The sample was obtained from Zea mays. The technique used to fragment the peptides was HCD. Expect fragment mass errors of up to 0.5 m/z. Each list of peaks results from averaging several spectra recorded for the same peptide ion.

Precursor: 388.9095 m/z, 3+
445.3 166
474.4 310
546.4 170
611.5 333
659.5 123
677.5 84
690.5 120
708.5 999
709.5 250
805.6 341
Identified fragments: y4 at 474.4, y5 at 611.5, y6 at 708.5, y7 at 805.6, y6-H2O at 690.5, y6 13C at 709.5
Likeliest peptide: FVLPPHLTLK [probable]
Mods: none
Molecular formula: C58H93N13O12
Explained intensity: 81%
Cleavages seen: 4 of 9
Species: Zea mays
Stretches of unproven order: F1-L3, L7-K10